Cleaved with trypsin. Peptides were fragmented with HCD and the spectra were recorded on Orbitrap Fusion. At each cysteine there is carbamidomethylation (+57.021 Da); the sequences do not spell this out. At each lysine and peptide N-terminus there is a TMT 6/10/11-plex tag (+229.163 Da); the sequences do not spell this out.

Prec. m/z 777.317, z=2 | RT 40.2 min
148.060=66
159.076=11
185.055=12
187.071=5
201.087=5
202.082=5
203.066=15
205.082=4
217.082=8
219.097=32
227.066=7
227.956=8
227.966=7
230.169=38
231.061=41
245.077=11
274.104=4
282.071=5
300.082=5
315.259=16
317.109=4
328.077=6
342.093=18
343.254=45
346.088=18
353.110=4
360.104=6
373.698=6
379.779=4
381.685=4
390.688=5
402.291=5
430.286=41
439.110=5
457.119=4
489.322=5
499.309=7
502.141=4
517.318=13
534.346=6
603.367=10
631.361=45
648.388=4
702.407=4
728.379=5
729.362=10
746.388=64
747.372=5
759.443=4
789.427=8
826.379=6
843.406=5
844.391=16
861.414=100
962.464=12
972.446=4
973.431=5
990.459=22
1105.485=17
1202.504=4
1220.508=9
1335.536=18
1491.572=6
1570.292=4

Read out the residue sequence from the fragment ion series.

The neutral mass calculated from the precursor m/z 777.317 and charge 2+ is 1552.619 Da.

The b series is read from the N-terminus and starts from a proton (1.007):
b1 343.254: +342.247 = L/I with the terminal +229.16
b2 430.286: +87.032 = S
b3 517.318: +87.032 = S
b4 631.361: +114.043 = N
b5 746.388: +115.027 = D
b6 861.414: +115.026 = D
b7 990.459: +129.045 = E
b8 1105.485: +115.026 = D
b9 1220.508: +115.023 = D
b10 1335.536: +115.028 = D
Remainder from the last b ion to MH+ minus water: 200.08 = a gap (could be A + E, in either order)

So far the sequence reads LSSNDDEDDD[200.08 Da], with masses in place of the unread parts. Each L may be isoleucine.

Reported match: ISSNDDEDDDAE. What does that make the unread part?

- AE: calculated 200.080, observed 200.08
The whole peptide comes to 1552.622 Da, against 1552.619 measured.

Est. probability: 0.99
Peak assignments:
b6: 861.414
y1: 148.060
b5: 746.388
b1: 343.254
b4: 631.361
b2: 430.286
DD internal: 231.061
tag ion: 230.169
y2: 219.097
b7: 990.459
b10: 1335.536
DDE-18 internal: 342.093
DDD internal: 346.088
b8: 1105.485
a1: 315.259
b6-17: 844.391
DD-28 internal: 203.066
b3: 517.318
a7: 962.464
DE internal: 245.077
DA-28 internal: 159.076
a4: 603.367
b5-17: 729.362
b9: 1220.508
DE-28 internal: 217.082
b3-18: 499.309
DE-18 internal: 227.066
DDE internal: 360.104
b7-17: 973.431
b5-18: 728.379
SN internal: 202.082
DA internal: 187.071
y2-18: 201.087
a2: 402.291
b6-18: 843.406
a3: 489.322
b7-18: 972.446
b9-18: 1202.504
SND internal: 317.109